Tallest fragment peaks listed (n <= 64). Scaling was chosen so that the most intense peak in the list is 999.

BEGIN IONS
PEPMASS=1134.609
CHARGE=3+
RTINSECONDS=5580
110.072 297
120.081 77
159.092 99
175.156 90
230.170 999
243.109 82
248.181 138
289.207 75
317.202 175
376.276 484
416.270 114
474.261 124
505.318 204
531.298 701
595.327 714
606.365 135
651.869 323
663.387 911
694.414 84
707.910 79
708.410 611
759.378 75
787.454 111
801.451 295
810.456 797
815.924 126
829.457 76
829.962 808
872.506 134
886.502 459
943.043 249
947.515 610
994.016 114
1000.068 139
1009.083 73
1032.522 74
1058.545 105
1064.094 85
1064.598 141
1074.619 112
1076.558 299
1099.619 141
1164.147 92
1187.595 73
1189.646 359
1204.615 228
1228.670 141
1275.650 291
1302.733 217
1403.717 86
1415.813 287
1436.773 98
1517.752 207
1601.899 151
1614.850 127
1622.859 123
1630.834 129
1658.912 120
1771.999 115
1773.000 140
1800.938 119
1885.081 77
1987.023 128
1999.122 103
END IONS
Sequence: [+229.1629]-SVDGK[+229.1629]EDLIWGLLNQAQEHFGTEK[+229.1629] (high)
Formula: C144[13C]12H244N35[15N]3O46
Explained intensity: 90%
Backbone bonds with an ion: 21 of 23
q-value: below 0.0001
Neutral mass: 3400.805 Da
Assigned peaks:
| m/z | ion |
|---|---|
| 110.072 | imm(H) |
| 120.081 | imm(F) |
| 159.092 | imm(W) |
| 230.170 | intact tag |
| 243.109 | NQ internal |
| 289.207 | a1 |
| 317.202 | b1 |
| 376.276 | y1 |
| 416.270 | b2 |
| 474.261 | y6 2+ |
| 505.318 | y2 |
| 531.298 | b3 |
| 595.327 | b7 2+ |
| 606.365 | y3 |
| 651.869 | b8 2+ |
| 663.387 | y4 |
| 708.410 | b9 2+ |
| 759.378 | y11 2+ |
| 801.451 | b10 2+ |
| 810.456 | y5 |
| 815.924 | y12 2+ |
| 829.962 | b11 2+ |
| 886.502 | b12 2+ |
| 943.043 | b13 2+ |
| 947.515 | y6 |
| 994.016 | y15 2+ |
| 1000.068 | b14 2+ |
| 1058.545 | y7-H2O |
| 1064.094 | b15 2+ |
| 1064.598 | b15 2+ 13C |
| 1074.619 | b6 |
| 1076.558 | y7 |
| 1099.619 | b16 2+ |
| 1187.595 | y8-NH3 |
| 1189.646 | b7 |
| 1204.615 | y8 |
| 1275.650 | y9 |
| 1302.733 | b8 |
| 1403.717 | y10 |
| 1415.813 | b9 |
| 1517.752 | y11 |
| 1601.899 | b10 |
| 1630.834 | y12 |
| 1658.912 | b11 |
| 1771.999 | b12 |
| 1773.000 | b12 13C |
| 1800.938 | y14 |
| 1885.081 | b13 |
| 1987.023 | y15 |
| 1999.122 | b14 |

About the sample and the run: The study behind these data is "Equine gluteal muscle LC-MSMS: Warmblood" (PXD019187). The sample was sourced from Equus caballus. Recorded for this sample: strain: Warmblood; material: gluteus medius muscle; mixed groups: myofibrillar myopathy and control horses in one TMT10 set; extract: RIPA buffer protein extract, tryptic peptides. The digestion used trypsin. The data come from Q Exactive HF.